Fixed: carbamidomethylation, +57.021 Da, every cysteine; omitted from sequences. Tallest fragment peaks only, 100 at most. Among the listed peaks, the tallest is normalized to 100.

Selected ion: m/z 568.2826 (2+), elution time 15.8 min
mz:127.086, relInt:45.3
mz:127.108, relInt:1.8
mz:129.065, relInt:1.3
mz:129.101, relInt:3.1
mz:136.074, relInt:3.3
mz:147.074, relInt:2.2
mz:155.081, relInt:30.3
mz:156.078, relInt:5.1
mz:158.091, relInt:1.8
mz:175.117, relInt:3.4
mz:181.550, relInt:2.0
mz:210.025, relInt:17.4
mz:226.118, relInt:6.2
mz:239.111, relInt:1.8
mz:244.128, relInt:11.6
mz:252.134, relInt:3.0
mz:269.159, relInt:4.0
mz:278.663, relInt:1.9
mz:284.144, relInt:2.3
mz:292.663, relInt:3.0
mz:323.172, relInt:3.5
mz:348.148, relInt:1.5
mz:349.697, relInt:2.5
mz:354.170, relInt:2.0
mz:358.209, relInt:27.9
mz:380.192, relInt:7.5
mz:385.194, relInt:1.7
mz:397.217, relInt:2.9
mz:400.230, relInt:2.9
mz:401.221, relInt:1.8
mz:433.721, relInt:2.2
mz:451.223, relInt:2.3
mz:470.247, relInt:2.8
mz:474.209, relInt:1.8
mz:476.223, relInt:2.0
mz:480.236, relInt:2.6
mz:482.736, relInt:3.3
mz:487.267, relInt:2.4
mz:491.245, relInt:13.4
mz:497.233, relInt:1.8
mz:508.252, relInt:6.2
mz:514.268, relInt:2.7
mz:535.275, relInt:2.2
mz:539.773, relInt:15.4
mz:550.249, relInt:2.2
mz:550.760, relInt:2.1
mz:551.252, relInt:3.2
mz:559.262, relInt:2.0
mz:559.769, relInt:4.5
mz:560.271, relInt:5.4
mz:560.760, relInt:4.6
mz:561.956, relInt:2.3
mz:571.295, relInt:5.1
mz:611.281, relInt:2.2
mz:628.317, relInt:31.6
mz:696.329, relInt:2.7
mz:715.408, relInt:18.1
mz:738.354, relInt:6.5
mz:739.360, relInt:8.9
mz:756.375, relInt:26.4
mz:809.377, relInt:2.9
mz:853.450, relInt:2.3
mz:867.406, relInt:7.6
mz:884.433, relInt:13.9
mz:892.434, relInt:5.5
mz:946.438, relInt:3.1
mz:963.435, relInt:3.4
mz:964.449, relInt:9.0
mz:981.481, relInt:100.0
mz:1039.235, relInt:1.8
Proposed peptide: GPPQQGGNRPQ
Posterior probability: 0.99
Mods: none
Formula: C46H74N18O16
Calculated monoisotopic mass: 1134.5530 Da
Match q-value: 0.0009
Neutral mass: 1134.551 Da
Explained peaks: 147.074 (y1+), 244.128 (y2+), 400.230 (y3+), 514.268 (y4+), 571.295 (y5+), 628.317 (y6+), 756.375 (y7+), 884.433 (y8+), 981.481 (y9+), 491.245 (y9++), 539.773 (y10++), 155.081 (b2+), 252.134 (b3+), 380.192 (b4+), 508.252 (b5+), 892.434 (b9+), 129.065 (y1-H2O+), 226.118 (y2-H2O+), 611.281 (y6-NH3+), 867.406 (y8-NH3+), 964.449 (y9-NH3+), 482.736 (y9-NH3++), 127.086 (a2+), 559.769 (precursor-NH3++), 323.172 (int PPQ), 385.194 (int GGNR), 560.271 (precursor-NH3++ iso1)

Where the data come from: The origin of the sample is Homo sapiens. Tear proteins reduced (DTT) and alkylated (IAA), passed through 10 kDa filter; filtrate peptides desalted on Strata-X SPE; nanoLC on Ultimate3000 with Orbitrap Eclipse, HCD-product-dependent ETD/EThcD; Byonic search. Experimental condition: material: tear fluid; extract: endogenous peptides (10 kDa filtrate). Digestion: none; peptides measured without protease treatment. Instrument: Orbitrap Eclipse (fragmentation by HCD).